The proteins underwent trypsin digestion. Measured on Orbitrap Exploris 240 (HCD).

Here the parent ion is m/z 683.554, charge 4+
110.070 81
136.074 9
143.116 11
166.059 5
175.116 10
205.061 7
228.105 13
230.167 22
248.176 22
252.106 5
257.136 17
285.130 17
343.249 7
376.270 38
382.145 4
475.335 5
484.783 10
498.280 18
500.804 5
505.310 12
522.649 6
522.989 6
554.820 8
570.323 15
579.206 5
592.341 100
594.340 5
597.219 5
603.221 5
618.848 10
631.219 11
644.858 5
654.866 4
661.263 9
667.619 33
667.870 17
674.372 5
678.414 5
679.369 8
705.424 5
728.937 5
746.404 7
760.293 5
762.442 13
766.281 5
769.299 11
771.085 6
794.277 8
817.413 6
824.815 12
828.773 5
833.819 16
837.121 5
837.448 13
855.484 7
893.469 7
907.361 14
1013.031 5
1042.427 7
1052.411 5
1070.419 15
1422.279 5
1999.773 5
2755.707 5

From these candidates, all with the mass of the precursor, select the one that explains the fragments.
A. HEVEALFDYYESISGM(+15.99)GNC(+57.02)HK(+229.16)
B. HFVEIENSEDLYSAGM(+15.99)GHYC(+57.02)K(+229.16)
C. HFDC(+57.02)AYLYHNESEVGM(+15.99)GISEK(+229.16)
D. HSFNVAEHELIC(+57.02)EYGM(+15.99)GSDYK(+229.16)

HFDC(+57.02)AYLYHNESEVGM(+15.99)GISEK(+229.16), candidate C. Matched fragment ions of the b and y series: 1 for A, 2 for B, 12 for C and 1 for D.

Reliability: 99%
Fragment matches: 110.07 [immonium H], 136.07 [immonium Y], 205.06 [internal GM(+15.99)], 230.17 [whole tag], 252.11 [internal HN], 257.14 [a2], 285.13 [b2], 376.27 [y1], 382.15 [b3-H2O], 505.31 [y2], 592.34 [y3], 603.22 [a5], 631.22 [b5], 661.26 [b10 2+], 705.42 [y4], 760.29 [b12-H2O 2+], 762.44 [y5], 766.28 [a6], 769.30 [b12 2+], 794.28 [b6], 824.82 [b13-H2O 2+], 833.82 [b13 2+], 907.36 [b7], 1042.43 [a8], 1052.41 [b8-H2O], 1070.42 [b8]